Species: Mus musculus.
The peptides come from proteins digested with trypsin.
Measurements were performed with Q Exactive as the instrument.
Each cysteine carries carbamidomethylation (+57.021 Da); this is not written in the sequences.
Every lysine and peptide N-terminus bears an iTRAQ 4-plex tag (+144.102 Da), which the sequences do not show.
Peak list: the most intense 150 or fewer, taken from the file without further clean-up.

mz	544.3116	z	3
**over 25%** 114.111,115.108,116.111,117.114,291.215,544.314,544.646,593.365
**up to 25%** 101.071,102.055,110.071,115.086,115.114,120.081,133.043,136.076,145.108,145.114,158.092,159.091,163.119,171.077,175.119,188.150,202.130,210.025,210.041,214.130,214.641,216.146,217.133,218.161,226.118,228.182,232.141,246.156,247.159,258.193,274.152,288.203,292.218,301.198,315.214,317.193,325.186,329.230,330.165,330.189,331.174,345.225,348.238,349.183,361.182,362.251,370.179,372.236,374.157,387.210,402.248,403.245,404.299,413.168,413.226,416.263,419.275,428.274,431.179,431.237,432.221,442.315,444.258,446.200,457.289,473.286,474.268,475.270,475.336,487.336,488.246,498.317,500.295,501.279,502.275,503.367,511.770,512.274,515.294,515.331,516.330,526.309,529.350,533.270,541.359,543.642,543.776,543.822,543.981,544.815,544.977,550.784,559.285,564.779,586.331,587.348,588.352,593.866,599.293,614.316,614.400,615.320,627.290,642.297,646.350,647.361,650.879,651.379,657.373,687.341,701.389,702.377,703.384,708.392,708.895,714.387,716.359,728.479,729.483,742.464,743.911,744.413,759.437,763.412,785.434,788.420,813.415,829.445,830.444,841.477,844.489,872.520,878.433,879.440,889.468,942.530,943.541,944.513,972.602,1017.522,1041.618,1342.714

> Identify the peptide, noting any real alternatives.
ADDGRPFPQVIK
Estimated confidence: almost certain, 99%

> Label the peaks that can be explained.
544.314 = precursor+++ | 116.111 = reporter | 117.114 = reporter | 115.108 = reporter | 114.111 = reporter | 291.215 = y(1) | 544.646 = precursor+++ 13C | 593.365 = y(9)++ | 145.108 = cleaved tag | 728.479 = y(5) | 446.200 = b(3) | 404.299 = y(2) | 614.400 = y(4)-NH3 | 650.879 = y(10)++ | 593.866 = y(9)++ 13C | 564.779 = b(9)++ | 544.977 = precursor+++ 13C2 | 331.174 = b(2) | 972.602 = y(7) | 120.081 = imm. F | 708.392 = y(11)++ | 642.297 = b(5)-NH3 | 216.146 = b(1) | 651.379 = y(10)++ 13C | 503.367 = y(3) | 188.150 = a(1) | 330.165 = b(5)++ | 614.316 = b(10)++ | 325.186 = internal PQV | 101.071 = imm. Q | 292.218 = y(1) 13C | 729.483 = y(5) 13C | 708.895 = y(11)++ 13C | 115.114 = reporter | 370.179 = b(6)-NH3++

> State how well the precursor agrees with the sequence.
m/z calculated: 544.3100. Resulting error: +2.9 ppm.

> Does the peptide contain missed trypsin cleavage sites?
It has none.